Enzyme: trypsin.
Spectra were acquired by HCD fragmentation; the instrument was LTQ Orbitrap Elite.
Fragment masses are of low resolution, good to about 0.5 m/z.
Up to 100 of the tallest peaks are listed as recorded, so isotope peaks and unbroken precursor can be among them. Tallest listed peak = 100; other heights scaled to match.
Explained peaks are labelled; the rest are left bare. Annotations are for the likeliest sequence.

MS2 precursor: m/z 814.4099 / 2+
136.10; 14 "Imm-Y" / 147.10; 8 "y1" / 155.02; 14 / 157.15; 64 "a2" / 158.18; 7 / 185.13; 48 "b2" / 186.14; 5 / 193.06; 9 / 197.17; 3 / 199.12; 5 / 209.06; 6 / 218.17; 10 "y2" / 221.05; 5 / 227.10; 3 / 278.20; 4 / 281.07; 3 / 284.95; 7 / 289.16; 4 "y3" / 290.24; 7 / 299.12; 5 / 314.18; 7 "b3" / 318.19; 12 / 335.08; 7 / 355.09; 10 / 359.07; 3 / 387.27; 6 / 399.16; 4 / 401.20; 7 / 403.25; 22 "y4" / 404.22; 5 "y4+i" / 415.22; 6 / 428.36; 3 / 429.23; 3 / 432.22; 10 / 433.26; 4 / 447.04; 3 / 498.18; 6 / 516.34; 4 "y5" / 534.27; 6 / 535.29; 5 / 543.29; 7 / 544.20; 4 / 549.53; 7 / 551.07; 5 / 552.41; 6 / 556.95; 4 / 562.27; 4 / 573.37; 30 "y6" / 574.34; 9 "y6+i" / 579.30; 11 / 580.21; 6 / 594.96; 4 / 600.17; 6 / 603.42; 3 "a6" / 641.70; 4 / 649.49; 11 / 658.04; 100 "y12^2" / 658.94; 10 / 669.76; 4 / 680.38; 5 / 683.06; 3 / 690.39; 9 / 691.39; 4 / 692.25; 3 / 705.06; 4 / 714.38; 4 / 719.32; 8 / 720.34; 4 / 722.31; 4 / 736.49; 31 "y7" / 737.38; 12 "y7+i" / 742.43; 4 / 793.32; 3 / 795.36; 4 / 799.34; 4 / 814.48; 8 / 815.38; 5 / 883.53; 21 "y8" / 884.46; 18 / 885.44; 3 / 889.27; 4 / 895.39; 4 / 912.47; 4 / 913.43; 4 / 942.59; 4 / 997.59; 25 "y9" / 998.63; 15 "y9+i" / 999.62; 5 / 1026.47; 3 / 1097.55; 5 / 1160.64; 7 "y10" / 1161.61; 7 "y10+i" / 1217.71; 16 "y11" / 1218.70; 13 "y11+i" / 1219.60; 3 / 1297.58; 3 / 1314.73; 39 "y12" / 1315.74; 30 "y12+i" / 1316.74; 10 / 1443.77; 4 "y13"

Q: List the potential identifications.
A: AIEPGYNFYGINAAK - 99%

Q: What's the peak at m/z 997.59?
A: The annotation at m/z 997.59 is y9, which stands for the last 9 residues (NFYGINAAK), charge 1+.

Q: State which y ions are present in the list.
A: y1, y2, y3, y4, y5, y6, y7, y8, y9, y10, y11, y12 and y13.

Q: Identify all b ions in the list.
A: b2 and b3.